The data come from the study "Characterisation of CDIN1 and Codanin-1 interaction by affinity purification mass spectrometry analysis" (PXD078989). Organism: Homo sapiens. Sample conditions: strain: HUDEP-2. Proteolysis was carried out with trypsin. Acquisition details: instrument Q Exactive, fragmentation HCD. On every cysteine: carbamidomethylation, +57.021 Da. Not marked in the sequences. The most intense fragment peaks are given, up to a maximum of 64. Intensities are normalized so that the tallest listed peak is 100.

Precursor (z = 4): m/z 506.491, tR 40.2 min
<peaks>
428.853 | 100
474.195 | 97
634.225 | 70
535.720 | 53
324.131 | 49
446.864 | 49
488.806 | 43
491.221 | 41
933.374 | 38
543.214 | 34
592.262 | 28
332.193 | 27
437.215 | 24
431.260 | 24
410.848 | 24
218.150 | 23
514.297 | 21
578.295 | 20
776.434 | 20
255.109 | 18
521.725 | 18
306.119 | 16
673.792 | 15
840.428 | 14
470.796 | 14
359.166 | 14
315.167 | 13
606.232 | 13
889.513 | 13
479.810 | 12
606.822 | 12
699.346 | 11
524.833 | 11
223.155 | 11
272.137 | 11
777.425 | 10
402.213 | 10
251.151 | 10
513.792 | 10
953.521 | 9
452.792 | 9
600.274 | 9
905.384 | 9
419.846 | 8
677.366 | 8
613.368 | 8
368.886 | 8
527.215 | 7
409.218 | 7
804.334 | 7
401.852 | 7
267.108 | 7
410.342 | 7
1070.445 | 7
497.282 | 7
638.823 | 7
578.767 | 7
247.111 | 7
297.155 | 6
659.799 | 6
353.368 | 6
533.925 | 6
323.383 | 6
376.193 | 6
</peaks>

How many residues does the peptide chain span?
17 amino acid residues.

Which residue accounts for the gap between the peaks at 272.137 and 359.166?
Gap of 87.029 observed, consistent with residue mass 87.032 for serine (S).

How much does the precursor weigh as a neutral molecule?
The m/z less the proton mass (1.00728), all multiplied by 4, is 2021.935 Da.

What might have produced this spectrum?
DRSDCLGEHLYVM(+15.99)VNAK
Match confidence: 99%

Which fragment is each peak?
ion	m/z
y2+	218.15
internal HL-CO	223.16
internal VM(+15.99)	247.11
internal HL	251.15
b2-NH3+	255.11
internal EH	267.11
b2+	272.14
internal GEH-H2O	306.12
y3-NH3+	315.17
internal GEH	324.13
y3+	332.19
b3+	359.17
y4+	431.26
internal LGEH	437.22
b4+	474.20
y5-CH4SO+	514.30
b9++	535.72
y5+	578.30
b10++	592.26
a5+	606.23
y11-CH4SO++	606.82
y6-CH4SO+	613.37
b5+	634.23
y11++	638.82
b11++	673.79
y6+	677.37
y7-CH4SO+	776.43
b7+	804.33
y7+	840.43
y8-CH4SO+	889.51
a8+	905.38
b8+	933.37
y8+	953.52
b9+	1070.45

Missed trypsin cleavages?
1 found, after R2.

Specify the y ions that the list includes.
y2, y3, y4, y5, y6, y7, y8 and y11.

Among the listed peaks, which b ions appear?
b2, b3, b4, b5, b7, b8, b9, b10 and b11.

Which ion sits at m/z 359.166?
That's b3+ at m/z 359.166, in other words the first 3 residues (DRS), charge 1+.